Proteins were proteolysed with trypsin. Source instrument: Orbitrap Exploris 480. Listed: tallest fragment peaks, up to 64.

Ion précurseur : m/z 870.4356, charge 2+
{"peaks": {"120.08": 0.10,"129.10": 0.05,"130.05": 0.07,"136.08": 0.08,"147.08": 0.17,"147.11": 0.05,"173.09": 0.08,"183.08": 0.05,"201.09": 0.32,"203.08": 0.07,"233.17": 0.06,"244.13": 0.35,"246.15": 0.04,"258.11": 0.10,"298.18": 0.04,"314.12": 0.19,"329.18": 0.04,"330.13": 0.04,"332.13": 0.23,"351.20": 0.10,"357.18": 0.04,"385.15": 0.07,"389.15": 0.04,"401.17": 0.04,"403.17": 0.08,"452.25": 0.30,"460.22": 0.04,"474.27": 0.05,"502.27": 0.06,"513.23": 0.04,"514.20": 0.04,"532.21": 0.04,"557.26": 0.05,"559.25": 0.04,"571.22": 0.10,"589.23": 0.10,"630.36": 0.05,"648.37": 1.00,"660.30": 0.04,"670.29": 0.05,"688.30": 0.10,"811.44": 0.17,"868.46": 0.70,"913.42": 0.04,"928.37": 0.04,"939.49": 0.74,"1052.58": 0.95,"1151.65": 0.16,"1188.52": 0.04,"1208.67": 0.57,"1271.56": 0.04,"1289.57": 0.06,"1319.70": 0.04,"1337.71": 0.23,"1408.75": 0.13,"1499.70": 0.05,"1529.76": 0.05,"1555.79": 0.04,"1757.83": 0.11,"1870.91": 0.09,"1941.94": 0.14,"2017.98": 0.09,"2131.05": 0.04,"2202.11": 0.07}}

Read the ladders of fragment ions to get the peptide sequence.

With a charge of 2+, the precursor at m/z 870.4356 amounts to 1738.857 Da as a neutral molecule.

Beginning at water plus a proton (19.018), read the y ions from the C-terminus:
y1 147.11: +128.09 = K
y3 351.20: +204.09 = tentatively F + G, order unknown
y4 452.25: +101.05 = T
y6 648.37: +196.12 = tentatively P + V, order unknown
y7 811.44: +163.07 = Y
y8 868.46: +57.02 = G
y9 939.49: +71.03 = A
y10 1052.58: +113.09 = L/I
y11 1151.65: +99.07 = V
y12 1208.67: +57.02 = G
y13 1337.71: +129.04 = E
y14 1408.75: +71.04 = A
Interval from the last y ion to the full peptide (MH+): 331.11 = a stretch of undetermined residues

b ladder, read from the N-terminal end, beginning with a proton (1.007):
b2 201.09: +200.08 = tentatively A + E, order unknown
b3 332.13: +131.04 = M
b4 403.17: +71.04 = A
b5 532.21: +129.04 = E
b6 589.23: +57.02 = G
b7 688.30: +99.07 = V

These steps get as far as (200.08 Da)MAEGVLAGY(196.12 Da)T(204.09 Da)K, leaving the gaps open. Each L may be isoleucine.

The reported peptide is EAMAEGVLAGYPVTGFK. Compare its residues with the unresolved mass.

EA weighs 200.080, for the gap of 200.08.
PV weighs 196.121, for the gap of 196.12.
GF weighs 204.090, for the gap of 204.09.
Whole peptide: calculated 1738.860 Da, measured 1738.857.

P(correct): 99%
Peaks accounted for: {"147.11": "y1", "351.20": "y3", "452.25": "y4", "648.37": "y6", "811.44": "y7", "868.46": "y8", "939.49": "y9", "1052.58": "y10", "1151.65": "y11", "1208.67": "y12", "1337.71": "y13", "1408.75": "y14", "201.09": "b2", "332.13": "b3", "403.17": "b4", "532.21": "b5", "589.23": "b6", "688.30": "b7", "129.10": "y1-H2O", "630.36": "y6-H2O", "1319.70": "y13-H2O", "183.08": "b2-H2O", "314.12": "b3-H2O", "385.15": "b4-H2O", "514.20": "b5-H2O", "571.22": "b6-H2O", "670.29": "b7-H2O", "173.09": "a2", "660.30": "a7", "203.08": "int AM", "258.11": "int AEG", "298.18": "int PVT", "357.18": "int AEGV", "389.15": "int MAEG", "502.27": "int PVTGF", "120.08": "imm(F)", "136.08": "imm(Y)"}